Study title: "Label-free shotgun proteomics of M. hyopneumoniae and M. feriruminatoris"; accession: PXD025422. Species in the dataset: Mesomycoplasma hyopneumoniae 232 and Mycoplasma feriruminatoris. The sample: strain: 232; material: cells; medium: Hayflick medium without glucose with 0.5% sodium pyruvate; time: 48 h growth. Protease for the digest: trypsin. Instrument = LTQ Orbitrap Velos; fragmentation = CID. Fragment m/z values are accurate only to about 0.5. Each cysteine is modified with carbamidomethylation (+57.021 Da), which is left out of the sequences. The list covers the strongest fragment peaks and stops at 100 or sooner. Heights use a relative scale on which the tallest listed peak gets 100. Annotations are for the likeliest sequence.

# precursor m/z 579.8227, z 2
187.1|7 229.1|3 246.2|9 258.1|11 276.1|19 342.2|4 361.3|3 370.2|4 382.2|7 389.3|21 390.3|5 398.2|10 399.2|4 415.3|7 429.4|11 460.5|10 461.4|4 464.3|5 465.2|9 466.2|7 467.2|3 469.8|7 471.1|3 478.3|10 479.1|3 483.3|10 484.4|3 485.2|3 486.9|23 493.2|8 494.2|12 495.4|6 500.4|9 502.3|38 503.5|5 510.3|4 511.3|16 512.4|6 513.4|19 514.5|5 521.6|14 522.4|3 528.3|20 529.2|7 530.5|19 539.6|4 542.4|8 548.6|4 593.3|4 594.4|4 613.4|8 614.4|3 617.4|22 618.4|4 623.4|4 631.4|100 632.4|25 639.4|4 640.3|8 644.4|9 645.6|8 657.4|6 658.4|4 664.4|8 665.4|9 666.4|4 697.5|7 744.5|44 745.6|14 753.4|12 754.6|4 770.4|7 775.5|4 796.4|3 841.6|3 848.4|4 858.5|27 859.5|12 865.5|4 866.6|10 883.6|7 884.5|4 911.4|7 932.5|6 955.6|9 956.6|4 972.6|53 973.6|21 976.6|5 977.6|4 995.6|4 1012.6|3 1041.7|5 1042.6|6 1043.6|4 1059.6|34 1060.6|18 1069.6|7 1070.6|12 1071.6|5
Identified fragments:
276.1 → y2 +EK
389.3 → y3 +I
502.3 → y4 +L
631.4 → y5 +E
744.5 → y6 +L
858.5 → y7 +N
972.6 → y8 +N
486.9 → y8++
1059.6 → y9 +S
530.5 → y9++
187.1 → b2 +VS
415.3 → b4 +NN
528.3 → b5 +L
657.4 → b6 +E
770.4 → b7 +L
883.6 → b8 +I
1012.6 → b9 +E
258.1 → y2-H2O
613.4 → y5-H2O
841.6 → y7-NH3
1041.7 → y9-H2O
1042.6 → y9-NH3
398.2 → b4-NH3
510.3 → b5-H2O
511.3 → b5-NH3
639.4 → b6-H2O
640.3 → b6-NH3
753.4 → b7-NH3
865.5 → b8-H2O
995.6 → b9-NH3
390.3 → y3 isotope
399.2 → b4-NH3 isotope
512.4 → b5-NH3 isotope
529.2 → b5 isotope
632.4 → y5 isotope
745.6 → y6 isotope
754.6 → b7-NH3 isotope
859.5 → y7 isotope
884.5 → b8 isotope
973.6 → y8 isotope
1043.6 → y9-NH3 isotope
1060.6 → y9 isotope
Proposed peptide: VSNNLELIEK, 99%
Molecular formula: C50H87N13O18 | Calculated monoisotopic mass: 1157.6292 Da | Error: +1.4 ppm | Bonds covered: 9 of 9 | Source protein: Membrane protein P80 (mhp363, Q600U1) | Protein positions: 369-378 | Order not shown by the fragments: none